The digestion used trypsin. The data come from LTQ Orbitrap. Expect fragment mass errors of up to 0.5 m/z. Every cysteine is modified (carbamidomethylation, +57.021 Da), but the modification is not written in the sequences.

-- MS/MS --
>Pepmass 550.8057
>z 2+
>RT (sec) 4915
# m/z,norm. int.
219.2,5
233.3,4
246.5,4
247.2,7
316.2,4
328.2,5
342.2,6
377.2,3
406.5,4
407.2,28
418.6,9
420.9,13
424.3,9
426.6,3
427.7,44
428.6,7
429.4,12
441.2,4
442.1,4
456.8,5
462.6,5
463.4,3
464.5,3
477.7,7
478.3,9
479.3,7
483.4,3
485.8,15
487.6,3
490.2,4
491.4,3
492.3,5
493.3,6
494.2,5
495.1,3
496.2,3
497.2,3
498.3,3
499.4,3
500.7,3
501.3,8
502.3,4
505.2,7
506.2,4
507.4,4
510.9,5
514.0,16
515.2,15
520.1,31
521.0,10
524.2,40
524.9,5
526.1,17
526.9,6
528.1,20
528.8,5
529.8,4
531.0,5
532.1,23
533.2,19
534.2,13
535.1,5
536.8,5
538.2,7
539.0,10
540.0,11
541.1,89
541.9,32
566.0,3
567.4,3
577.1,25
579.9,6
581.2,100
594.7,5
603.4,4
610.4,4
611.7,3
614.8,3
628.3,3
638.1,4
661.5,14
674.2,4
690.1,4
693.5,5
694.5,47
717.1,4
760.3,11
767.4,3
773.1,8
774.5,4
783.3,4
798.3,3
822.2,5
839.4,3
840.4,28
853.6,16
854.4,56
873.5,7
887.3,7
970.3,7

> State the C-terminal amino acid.
R (arginine).

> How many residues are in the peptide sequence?
Residue count: 9.

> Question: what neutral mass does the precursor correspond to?
1099.597 Da, which is the difference m/z − 1.00728 multiplied by 2.

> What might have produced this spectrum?
VFCIGPVFR(+6.02) 99%

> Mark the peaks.
247.2 (b2); 328.2 (y2); 407.2 (b3); 427.7 (y7++); 520.1 (b4); 521.0 (b4 iso1); 524.2 (y4); 577.1 (b5); 581.2 (y5); 674.2 (b6); 694.5 (y6); 773.1 (b7); 854.4 (y7)

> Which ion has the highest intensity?
The annotation at m/z 581.2 is y5, which stands for the last 5 residues (GPVFR), charge 1+.

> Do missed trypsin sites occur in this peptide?
No missed sites.

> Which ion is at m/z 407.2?
The identity of the m/z 407.2 peak is b3: the first 3 residues (VFC), charge 1+.

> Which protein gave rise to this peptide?
Aspartate--tRNA ligase, cytoplasmic (Dars1, Q922B2), residues 265 to 273.